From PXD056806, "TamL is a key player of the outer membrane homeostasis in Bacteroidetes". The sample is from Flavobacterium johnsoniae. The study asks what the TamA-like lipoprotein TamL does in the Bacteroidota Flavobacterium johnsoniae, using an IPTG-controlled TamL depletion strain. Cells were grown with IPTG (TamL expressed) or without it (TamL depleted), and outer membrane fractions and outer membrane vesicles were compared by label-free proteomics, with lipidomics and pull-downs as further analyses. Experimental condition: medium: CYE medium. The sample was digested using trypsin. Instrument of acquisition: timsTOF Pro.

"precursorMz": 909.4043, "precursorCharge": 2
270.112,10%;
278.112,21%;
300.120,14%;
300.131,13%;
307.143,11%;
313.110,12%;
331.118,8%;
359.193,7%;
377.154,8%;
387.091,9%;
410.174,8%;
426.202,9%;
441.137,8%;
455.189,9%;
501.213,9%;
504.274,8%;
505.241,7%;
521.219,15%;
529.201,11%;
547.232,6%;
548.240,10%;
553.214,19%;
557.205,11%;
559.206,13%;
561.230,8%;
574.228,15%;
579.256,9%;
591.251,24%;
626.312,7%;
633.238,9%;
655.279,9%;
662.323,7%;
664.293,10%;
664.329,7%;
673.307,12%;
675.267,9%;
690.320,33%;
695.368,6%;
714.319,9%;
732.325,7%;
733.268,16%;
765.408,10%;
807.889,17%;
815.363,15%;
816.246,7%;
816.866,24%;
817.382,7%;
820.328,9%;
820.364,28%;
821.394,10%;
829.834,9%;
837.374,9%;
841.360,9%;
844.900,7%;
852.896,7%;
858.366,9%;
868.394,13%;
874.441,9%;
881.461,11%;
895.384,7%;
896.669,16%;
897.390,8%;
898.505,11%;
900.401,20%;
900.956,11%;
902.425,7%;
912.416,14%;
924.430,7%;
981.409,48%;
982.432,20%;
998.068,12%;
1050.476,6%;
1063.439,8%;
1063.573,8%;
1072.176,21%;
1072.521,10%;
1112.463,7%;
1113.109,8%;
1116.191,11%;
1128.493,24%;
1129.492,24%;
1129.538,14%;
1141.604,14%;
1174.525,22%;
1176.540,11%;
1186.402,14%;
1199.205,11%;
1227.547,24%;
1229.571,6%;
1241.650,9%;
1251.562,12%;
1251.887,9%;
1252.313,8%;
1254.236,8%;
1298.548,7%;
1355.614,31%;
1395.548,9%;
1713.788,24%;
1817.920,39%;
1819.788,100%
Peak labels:
307.143,y2
664.293,y5
981.409,y8
1128.493,y9
1227.547,y10
1355.614,y12
816.866,y14²⁺
300.131,b3
591.251,b6
690.320,b7
837.374,b8
924.430,b9
574.228,b6-NH3
673.307,b7-NH3
820.364,b8-NH3
662.323,a7
900.401,precursor-H2O²⁺
1129.492,y9+i
Peptide call: NANYGAVFSETLEDC[Carbamidomethyl]K
Posterior probability: 0.99
Competing matches: -
Modifications: carbamidomethylation on C15
Chemical formula: C77H116N20O29S
Calculated monoisotopic mass: 1816.7938 Da
Precursor mass error: +0.1 ppm
Explained intensity: 27%
Cleavages seen: 9 of 15
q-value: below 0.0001
Source protein: Small conductance mechanosensitive channel (SAMN05444388_101239, A0A1M5G3S5)
Observed mass: 1816.794 Da